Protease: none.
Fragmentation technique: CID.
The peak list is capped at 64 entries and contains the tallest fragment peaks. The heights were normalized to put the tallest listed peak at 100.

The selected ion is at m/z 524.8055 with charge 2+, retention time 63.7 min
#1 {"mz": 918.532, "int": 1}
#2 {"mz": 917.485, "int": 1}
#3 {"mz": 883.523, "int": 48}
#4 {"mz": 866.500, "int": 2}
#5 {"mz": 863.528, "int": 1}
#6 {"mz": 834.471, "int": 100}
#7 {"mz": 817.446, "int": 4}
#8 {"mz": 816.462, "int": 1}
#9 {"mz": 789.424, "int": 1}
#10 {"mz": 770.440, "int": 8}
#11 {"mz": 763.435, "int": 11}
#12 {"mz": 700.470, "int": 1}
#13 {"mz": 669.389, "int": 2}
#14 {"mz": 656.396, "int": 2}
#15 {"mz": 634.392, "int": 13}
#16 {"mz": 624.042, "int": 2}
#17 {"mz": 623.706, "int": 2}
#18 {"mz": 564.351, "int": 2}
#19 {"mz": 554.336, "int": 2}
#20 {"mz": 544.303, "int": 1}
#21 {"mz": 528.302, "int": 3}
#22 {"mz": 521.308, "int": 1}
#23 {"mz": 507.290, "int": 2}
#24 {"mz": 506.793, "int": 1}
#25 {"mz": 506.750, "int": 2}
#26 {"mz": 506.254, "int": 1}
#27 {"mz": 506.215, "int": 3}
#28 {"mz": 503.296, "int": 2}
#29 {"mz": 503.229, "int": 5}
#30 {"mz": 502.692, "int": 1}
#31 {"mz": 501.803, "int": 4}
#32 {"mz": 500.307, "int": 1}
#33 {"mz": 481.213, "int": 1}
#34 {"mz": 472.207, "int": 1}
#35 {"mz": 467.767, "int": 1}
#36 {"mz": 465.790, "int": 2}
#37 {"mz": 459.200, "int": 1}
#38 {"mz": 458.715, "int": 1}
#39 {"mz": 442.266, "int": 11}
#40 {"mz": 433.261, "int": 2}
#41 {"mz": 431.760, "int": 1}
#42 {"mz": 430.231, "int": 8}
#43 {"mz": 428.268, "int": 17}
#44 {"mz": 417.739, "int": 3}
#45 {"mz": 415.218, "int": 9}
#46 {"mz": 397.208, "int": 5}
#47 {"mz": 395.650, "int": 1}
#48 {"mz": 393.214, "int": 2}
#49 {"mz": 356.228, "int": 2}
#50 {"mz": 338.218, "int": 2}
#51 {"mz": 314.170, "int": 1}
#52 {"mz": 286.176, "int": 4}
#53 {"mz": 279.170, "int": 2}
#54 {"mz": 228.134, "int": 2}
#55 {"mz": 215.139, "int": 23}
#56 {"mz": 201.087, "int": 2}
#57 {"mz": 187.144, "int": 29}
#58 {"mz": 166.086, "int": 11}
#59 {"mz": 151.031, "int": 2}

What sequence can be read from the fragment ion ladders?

Given a precursor m/z of 524.8055 and a charge of 2+, the neutral mass equals 1047.596 Da.

y ions: C-terminus first, starting mass water plus a proton (19.018):
y1 166.086: +147.068 = F
y2 279.170: +113.084 = L/I
y3 393.214: +114.044 = N
y4 521.308: +128.094 = K
y5 634.392: +113.084 = L/I
y6 763.435: +129.043 = E
y7 834.471: +71.036 = A
The last y ion falls 214.13 short of MH+, which corresponds to a gap (could be L/I + T, in either order)

b ions read from the N-terminal end; the starting point is a proton (1.007):
b2 215.139: +214.132 = a gap (could be L/I + T, in either order)
b3 286.176: +71.037 = A
b4 415.218: +129.042 = E
b5 528.302: +113.084 = L/I
b6 656.396: +128.094 = K
b7 770.440: +114.044 = N
b8 883.523: +113.083 = L/I
From the final b ion to the whole peptide (MH+ minus water): 147.07 = F

Putting the steps together: {214.132}AELKNLF. This is not a full sequence. Leu and Ile weigh the same, so both are written L.

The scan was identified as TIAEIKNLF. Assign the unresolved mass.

214.132: TI, 214.132 by calculation
The peptide's calculated mass is 1047.596 Da.

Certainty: 99%
Annotated peaks: 166.09: y1, 279.17: y2, 393.21: y3, 521.31: y4, 634.39: y5, 763.44: y6, 834.47: y7, 417.74: y7^2+, 215.14: b2, 286.18: b3, 415.22: b4, 528.30: b5, 656.40: b6, 770.44: b7, 883.52: b8, 442.27: b8^2+, 503.30: y4-18, 816.46: y7-18, 817.45: y7-17, 397.21: b4-18, 866.50: b8-17, 433.26: b8-18^2+, 187.14: a2, 500.31: a5, 201.09: int. AE, 228.13: int. NL, 314.17: int. IAE, 356.23: int. IKN